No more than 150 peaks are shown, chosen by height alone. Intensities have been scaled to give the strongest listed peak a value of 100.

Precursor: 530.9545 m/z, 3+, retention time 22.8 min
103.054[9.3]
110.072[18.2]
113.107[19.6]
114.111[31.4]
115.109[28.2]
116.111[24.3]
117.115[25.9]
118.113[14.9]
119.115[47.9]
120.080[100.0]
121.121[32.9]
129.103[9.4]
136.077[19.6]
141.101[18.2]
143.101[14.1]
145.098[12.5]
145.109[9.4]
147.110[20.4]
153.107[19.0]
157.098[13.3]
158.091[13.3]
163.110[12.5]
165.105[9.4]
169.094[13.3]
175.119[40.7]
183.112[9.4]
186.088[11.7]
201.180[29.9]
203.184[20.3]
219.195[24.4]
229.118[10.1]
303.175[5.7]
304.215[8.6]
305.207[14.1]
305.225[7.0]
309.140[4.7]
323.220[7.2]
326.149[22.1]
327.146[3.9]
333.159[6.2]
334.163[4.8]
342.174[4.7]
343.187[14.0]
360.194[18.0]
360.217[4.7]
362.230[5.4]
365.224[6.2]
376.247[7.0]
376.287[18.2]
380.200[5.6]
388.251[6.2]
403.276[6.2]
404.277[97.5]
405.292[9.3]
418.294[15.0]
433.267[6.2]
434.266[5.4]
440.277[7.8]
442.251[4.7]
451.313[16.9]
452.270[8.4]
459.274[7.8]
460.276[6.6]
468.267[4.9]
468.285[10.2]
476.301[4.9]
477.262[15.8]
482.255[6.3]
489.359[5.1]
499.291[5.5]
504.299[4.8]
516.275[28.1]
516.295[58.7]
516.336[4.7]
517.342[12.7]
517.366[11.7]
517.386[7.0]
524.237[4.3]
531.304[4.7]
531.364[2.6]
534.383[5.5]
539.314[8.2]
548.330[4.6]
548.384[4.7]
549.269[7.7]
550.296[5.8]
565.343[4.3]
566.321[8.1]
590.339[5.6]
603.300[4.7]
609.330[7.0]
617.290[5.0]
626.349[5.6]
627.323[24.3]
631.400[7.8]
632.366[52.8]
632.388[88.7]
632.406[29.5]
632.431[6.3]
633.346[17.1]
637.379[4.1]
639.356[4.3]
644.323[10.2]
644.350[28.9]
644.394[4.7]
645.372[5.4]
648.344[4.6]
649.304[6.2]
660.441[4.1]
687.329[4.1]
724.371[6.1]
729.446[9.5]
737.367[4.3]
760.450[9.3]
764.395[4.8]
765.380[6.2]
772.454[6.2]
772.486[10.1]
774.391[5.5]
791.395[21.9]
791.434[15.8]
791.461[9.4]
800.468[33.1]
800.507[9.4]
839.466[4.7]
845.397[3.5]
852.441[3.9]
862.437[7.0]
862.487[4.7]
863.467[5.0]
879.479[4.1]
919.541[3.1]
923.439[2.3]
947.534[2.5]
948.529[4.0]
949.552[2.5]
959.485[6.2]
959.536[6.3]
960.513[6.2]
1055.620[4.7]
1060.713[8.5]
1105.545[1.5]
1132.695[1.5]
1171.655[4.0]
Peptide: [iTRAQ8plex]-VLDPAFQGVGQR (near certain, 99%)
Formula: C64[13C]7H115N20[15N]O20 | Explained intensity: 39% | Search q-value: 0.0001 | Observed mass: 1589.842 Da
Explained peaks: 404.277 b1, 632.388 b3, 516.295 y5, 119.115 reporter ion, 175.119 y1, 800.468 b5, 121.121 reporter ion, 114.111 reporter ion, 644.350 y6, 115.109 reporter ion, 117.115 reporter ion, 116.111 reporter ion, 627.323 y6-NH3, 113.107 reporter ion, 376.287 a1, 360.194 y3, 118.113 reporter ion, 158.091 y1-NH3, 517.366 b2, 772.486 a5, 729.446 b4, 459.274 y4, 862.437 y8, 959.485 y9, 303.175 y2, 774.391 y7-NH3, 342.174 internal QGVG, 947.534 b6

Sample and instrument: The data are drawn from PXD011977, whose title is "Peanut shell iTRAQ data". Sample species: Arachis hypogaea. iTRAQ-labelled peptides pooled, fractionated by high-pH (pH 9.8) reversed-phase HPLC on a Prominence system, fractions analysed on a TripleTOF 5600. Recorded for this sample: run type: fraction series; material: shell; extract: high-pH reversed-phase peptide fraction; itraq channels: mixed treatment conditions. Digestion protease: trypsin. Analysis was carried out on TripleTOF 5600.